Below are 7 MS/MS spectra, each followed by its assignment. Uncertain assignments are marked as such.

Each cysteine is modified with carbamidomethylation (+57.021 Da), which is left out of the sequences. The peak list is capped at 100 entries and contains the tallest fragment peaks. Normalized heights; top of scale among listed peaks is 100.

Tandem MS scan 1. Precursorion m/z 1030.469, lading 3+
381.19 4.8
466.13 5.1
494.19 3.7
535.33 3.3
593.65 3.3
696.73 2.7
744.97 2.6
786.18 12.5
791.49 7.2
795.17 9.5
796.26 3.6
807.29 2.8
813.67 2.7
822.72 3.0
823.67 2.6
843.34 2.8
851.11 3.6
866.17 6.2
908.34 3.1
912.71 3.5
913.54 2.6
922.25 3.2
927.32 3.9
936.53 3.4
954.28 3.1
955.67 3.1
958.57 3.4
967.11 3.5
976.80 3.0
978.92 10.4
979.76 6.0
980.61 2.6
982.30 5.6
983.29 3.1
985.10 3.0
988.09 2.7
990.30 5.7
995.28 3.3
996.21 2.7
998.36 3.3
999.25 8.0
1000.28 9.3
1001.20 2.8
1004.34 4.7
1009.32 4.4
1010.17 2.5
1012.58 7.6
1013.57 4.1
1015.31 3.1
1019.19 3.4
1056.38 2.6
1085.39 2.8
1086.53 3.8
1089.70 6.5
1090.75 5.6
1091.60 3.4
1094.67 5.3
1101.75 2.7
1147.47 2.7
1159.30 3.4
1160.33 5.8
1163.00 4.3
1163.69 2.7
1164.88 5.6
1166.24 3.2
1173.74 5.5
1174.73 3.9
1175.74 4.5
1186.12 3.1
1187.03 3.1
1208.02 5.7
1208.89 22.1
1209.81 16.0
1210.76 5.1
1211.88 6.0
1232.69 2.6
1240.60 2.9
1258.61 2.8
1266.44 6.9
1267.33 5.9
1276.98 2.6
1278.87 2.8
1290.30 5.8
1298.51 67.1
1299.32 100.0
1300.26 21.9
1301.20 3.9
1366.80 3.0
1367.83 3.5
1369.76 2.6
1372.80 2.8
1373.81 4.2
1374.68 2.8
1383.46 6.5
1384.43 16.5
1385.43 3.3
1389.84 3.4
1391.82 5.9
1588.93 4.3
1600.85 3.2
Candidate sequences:
- YCGIPSSNVDGDM[+15.9949]KCDLAGPLSSLPAGYK isolated at M+1, 95%
Peak annotations:
b3 381.19
b4 494.19
y5 535.33
b18^2 1000.28
y11 1089.70
y11 iso1 1090.75
y25^2 1298.51
a13 1384.43

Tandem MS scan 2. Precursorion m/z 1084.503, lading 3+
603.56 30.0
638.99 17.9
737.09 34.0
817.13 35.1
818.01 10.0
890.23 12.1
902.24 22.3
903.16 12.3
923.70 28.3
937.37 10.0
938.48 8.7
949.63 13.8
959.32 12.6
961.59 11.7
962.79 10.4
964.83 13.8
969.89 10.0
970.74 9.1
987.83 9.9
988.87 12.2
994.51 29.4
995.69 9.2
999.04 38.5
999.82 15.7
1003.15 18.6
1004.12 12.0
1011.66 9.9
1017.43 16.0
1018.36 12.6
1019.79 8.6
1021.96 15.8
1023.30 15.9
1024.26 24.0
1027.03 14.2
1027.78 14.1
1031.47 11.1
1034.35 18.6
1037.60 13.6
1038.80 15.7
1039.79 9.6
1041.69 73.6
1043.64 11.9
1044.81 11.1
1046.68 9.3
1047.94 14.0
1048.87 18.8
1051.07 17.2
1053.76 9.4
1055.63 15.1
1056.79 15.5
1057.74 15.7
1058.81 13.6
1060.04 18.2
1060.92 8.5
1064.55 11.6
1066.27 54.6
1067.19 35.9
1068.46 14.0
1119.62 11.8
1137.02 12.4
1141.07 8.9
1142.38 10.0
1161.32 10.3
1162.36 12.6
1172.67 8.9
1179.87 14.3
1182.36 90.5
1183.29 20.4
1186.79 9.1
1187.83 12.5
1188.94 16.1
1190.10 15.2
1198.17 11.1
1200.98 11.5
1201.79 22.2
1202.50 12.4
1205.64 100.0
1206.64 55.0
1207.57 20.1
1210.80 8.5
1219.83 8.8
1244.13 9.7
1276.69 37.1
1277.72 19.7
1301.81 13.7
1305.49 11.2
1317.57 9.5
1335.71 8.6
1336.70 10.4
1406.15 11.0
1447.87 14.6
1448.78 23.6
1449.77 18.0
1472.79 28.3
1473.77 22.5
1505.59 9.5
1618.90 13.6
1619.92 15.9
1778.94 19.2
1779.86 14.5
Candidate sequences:
- MSGPAAWLDGVSYIGLCPVAPGSSYQYEFK isolated at M+1, 85%
Peak annotations:
y11^2 638.99
y13^2 737.09
y14^2 817.13
b17^2 890.23
y16^2 902.24
b12 1172.67
b24^2 1187.83
y10 1205.64
y10 iso1 1206.64
y11 1276.69
y11 iso1 1277.72
b13 1335.71
b14 1448.78
b14 iso1 1449.77
y13 1472.79
y13 iso1 1473.77
b16 1618.90
b16 iso1 1619.92
b17 1778.94
b17 iso1 1779.86

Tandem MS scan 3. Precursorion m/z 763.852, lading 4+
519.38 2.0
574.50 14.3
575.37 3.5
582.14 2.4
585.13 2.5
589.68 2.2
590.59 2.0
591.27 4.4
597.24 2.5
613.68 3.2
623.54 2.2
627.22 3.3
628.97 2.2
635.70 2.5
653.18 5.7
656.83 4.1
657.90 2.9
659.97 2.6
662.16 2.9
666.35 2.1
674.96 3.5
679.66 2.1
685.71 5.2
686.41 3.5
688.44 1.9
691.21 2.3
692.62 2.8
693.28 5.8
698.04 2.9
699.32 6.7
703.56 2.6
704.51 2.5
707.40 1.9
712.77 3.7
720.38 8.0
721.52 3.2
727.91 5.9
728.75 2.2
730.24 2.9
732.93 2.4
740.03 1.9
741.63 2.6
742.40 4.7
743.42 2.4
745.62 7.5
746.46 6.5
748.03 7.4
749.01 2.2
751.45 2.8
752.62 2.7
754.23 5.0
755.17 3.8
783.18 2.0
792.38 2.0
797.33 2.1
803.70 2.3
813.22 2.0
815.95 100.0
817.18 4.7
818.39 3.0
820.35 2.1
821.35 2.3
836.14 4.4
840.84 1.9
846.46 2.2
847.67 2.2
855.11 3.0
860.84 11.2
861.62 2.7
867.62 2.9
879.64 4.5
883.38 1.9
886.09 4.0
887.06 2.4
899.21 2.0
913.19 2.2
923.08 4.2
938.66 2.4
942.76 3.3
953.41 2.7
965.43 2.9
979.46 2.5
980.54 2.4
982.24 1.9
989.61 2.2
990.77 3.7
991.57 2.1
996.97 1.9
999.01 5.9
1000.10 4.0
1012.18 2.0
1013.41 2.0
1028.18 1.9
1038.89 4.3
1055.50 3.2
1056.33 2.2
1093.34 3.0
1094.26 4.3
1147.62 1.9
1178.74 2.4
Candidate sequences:
- ASEDELQKEKECVSHLIGMM[+15.9949]GGSCALR isolated at M+1, 70%
- ASEDELQKEKECVSHLIGM[+15.9949]MGGSCALR isolated at M+1, 25%
Peak annotations (first sequence):
y7 720.38
y7 iso1 721.52
b22^3 815.95
y10 1055.50
y10 iso1 1056.33

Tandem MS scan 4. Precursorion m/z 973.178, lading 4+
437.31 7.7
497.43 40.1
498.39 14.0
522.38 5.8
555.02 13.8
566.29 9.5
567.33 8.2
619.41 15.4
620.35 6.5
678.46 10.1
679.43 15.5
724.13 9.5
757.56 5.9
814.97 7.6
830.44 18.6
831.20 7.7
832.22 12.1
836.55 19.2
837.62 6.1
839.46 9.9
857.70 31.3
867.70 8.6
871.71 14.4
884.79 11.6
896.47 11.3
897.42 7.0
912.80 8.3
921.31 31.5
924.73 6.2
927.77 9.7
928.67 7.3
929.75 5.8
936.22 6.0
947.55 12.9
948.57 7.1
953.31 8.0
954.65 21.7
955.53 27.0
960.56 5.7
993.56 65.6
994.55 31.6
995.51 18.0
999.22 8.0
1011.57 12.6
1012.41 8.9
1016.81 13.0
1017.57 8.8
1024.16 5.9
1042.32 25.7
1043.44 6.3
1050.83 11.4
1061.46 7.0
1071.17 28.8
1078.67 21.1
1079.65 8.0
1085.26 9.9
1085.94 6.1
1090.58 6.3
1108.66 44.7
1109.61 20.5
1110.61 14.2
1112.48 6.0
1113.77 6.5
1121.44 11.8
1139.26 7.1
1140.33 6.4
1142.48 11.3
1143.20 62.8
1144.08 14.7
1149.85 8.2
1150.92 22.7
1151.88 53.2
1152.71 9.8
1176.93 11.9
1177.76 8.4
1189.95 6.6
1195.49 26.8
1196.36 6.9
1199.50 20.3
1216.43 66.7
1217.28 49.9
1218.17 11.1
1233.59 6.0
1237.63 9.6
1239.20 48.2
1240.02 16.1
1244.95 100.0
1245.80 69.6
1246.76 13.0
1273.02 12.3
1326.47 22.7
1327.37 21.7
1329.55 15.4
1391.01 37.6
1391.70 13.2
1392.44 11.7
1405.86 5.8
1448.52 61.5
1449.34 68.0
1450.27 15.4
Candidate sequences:
- RGEYIPPSYNLDWAAN[+0.9840]LAHMMGYEDPGCLEMMR isolated at M+1, 75%
- RGEYIPPSYNLDWAANLAHMMGYEDPGCLEMMR isolated at M+2, 5%
- RGEYIPPSYN[+0.9840]LDWAANLAHMMGYEDPGCLEMMR isolated at M+1, 5%
Peak annotations (first sequence):
y3 437.31
y8^2 497.43
y4 566.29
b5 or y10^2 619.41
y5 679.43
b14^2 832.22
y6 839.46
y7 896.47
y7 iso1 897.42
y8 993.56
y8 iso1 994.55
y18^2 1078.67
y9-H2O 1090.58
y9 or b29^3 1108.66
y20^2 1149.85
b20^2 1150.92
b30^3 1151.88
b21^2 1216.43
y10 1237.63
b22^2 or y32^3 1244.95
b23^2 1326.47
b24^2 1391.01
b12 1405.86
b25^2 1448.52

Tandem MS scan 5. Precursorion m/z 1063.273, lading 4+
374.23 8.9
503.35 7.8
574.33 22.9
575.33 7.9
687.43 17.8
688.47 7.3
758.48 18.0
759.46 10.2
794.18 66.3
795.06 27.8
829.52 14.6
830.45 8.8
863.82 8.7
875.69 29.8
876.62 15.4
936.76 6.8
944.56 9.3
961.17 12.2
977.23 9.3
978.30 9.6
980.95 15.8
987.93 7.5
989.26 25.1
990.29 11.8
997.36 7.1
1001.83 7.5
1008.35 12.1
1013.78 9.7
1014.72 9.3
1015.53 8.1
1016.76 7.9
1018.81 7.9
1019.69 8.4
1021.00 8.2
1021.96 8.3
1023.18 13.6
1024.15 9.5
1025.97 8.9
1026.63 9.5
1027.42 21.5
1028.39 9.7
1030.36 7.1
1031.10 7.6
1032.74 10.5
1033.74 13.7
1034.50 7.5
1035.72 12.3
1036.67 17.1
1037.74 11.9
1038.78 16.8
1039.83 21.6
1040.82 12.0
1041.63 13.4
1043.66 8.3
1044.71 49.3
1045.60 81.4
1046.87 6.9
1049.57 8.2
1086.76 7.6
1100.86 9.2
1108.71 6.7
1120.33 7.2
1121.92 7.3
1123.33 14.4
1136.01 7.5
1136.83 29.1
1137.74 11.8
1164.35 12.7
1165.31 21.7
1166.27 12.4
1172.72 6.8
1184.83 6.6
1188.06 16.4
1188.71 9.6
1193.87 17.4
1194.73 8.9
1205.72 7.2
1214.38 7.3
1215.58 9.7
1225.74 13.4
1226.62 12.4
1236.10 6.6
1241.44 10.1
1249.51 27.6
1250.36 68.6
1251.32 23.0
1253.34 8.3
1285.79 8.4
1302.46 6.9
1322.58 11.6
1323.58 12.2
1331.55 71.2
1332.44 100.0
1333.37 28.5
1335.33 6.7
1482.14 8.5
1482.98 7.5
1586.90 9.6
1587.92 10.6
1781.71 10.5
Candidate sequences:
- AANKFAPFDQDFFLILDM[+15.9949]AVGGLYPGFNINDAAIAEGAAR isolated at M+3, 70%
- AAN[+0.9840]KFAPFDQDFFLILDM[+15.9949]AVGGLYPGFNINDAAIAEGAAR isolated at M+2, 10%
Peak annotations (first sequence):
y4 374.23
y5 503.35
y6 574.33
y6 iso1 575.33
y7 687.43
y7 iso1 688.47
y8 758.48
y8 iso1 759.46
y16^2 794.18
y9 829.52
y9 iso1 830.45
y17^2 875.69
y10 944.56
y20^2 989.26
y21^2 1038.78
b19^2 1086.76
b20^2 1136.01
b11 1205.72
y13 1285.79
b24^2 1331.55
b27^2 1482.14
y16 1586.90
y16 iso1 1587.92

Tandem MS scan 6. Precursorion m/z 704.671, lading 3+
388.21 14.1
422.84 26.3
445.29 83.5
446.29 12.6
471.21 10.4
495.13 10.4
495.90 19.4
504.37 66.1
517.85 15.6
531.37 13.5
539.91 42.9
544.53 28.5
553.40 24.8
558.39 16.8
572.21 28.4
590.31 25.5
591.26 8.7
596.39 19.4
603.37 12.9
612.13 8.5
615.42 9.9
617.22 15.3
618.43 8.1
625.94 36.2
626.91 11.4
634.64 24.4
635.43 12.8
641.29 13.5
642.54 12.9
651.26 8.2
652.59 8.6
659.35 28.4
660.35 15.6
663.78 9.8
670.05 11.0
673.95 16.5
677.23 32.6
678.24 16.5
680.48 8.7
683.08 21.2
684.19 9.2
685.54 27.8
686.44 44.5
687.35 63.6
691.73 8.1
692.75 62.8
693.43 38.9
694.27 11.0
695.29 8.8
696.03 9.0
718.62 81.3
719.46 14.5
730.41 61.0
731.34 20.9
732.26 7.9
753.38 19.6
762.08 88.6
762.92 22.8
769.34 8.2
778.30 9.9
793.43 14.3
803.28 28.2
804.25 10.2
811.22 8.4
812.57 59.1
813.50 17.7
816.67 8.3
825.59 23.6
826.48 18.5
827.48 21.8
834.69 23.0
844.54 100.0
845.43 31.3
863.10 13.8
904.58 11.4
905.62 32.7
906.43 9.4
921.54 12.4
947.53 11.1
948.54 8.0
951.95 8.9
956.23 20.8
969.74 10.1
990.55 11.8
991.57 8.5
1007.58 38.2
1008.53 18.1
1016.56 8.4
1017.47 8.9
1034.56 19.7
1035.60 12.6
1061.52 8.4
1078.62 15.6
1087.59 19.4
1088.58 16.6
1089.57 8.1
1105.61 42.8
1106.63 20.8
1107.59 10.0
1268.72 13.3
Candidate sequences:
- SNTWTSPFLAYNN[+0.9840]GLGGGVR, 98%
Peak annotations:
y4 388.21
y5 445.29
y5 iso1 446.29
b4-H2O 471.21
y10^2 504.37
y11^2 539.91
b10^2 553.40
y6 558.39
b5 590.31
b5 iso1 591.26
y12^2 596.39
y7 615.42
b11-H2O^2 625.94
b6-H2O 659.35
y13^2 670.05
b6 677.23
b6 iso1 678.24
y14^2 718.62
y8 730.41
y8 iso1 731.34
y15^2 762.08
y16^2 812.57
y9-NH3 827.48
b15^2 834.69
y9 844.54
y9 iso1 845.43
b16^2 863.10
y17^2 905.62
b8 921.54
y18^2 956.23
b19^2 969.74
y10 1007.58
y10 iso1 1008.53
b9-H2O 1016.56
b9-NH3 1017.47
b9 1034.56
b9 iso1 1035.60
y11 1078.62
b10-H2O 1087.59
b10-H2O iso1 1088.58
b10 1105.61
b10 iso1 1106.63
b11 1268.72

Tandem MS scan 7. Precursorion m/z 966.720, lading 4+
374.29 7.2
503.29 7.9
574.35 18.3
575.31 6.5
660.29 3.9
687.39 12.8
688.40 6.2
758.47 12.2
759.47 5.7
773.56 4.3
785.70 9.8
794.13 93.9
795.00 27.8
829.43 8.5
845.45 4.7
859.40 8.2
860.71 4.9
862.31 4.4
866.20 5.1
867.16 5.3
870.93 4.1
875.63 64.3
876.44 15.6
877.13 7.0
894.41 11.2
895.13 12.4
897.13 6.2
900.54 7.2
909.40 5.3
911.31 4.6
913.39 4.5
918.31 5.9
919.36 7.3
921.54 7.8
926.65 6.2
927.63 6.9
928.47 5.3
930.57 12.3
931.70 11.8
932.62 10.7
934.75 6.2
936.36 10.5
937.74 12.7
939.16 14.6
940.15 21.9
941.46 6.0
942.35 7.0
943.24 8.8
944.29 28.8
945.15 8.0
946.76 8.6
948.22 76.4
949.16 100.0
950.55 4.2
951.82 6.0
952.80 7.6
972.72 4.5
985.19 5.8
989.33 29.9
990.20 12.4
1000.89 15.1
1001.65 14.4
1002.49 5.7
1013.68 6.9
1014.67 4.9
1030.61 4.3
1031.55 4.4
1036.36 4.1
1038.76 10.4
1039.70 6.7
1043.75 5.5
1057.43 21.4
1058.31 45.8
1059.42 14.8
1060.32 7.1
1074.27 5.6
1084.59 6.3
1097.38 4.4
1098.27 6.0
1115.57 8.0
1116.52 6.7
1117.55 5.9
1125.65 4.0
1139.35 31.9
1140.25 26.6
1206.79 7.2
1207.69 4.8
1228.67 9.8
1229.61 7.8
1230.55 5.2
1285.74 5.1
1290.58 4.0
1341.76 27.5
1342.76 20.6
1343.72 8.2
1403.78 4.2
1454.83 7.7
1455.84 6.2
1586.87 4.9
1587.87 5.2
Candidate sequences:
- FAPFDQDFFLILDM[+15.9949]AVGGLYPGFNINDAAIAEGAAR isolated at M+1, 95%
Peak annotations:
y4 374.29
y5 503.29
y6 574.35
y6 iso1 575.31
y7 687.39
y8 758.47
y8 iso1 759.47
y16^2 794.13
y9 829.43
y17^2 875.63
b15^2 894.41
y10 or b16^2 944.29
y20^2 989.33
b18^2 1000.89
y21^2 1038.76
b19^2 1057.43
y22^2 1074.27
b9 1115.57
b9 iso1 1116.52
b20^2 1139.35
b10 1228.67
b10 iso1 1229.61
y13 1285.74
b11 1341.76
b11 iso1 1342.76
b12 1454.83
b12 iso1 1455.84
y16 1586.87
y16 iso1 1587.87

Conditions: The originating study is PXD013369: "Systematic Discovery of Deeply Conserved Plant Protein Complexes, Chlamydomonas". Species sampled: Chlamydomonas reinhardtii. Sample details: run type: fraction series; strain: UTEX 2337 (cell wall-less); material: whole cells; extract: nuclear extract (CelLytic PN kit); method: size exclusion fractionation (BioSep-SEC-s4000), Orbitrap Fusion; fraction: 34. The proteins underwent trypsin digestion. Fragments were measured at unit resolution, so match them within 0.5 m/z.